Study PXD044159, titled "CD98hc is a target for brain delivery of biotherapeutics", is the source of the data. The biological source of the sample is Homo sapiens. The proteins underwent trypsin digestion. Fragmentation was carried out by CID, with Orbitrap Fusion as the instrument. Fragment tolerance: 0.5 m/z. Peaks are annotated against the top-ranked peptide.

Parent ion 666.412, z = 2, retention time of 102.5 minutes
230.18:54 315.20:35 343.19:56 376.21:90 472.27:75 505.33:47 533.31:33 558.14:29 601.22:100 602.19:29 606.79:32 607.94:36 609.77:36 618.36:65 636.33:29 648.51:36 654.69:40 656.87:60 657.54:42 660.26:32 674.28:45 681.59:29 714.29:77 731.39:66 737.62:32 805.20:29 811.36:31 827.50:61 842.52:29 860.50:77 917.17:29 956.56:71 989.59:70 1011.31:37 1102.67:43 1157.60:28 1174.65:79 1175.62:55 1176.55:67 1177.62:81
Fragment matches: 376.21 = y1 | 505.33 = y2 | 618.36 = y3 | 731.39 = y4 | 860.50 = y5 | 989.59 = y6 | 343.19 = b1 | 472.27 = b2 | 601.22 = b3 | 714.29 = b4 | 827.50 = b5 | 956.56 = b6 | 842.52 = y5-18 | 315.20 = a1 | 657.54 = precursor-18(2+) | 602.19 = b3 M+1
Sequence: [TMT6plex]-IEELIEK[TMT6plex]
Assignment confidence: moderate, 75%
Competing matches: [TMT6plex]-LEEIIEK[TMT6plex] (very low, 10%); [TMT6plex]-LEELLEK[TMT6plex] (very low, 10%)
The sequence fits with Ile and with Leu.
Observed mass: 1330.809 Da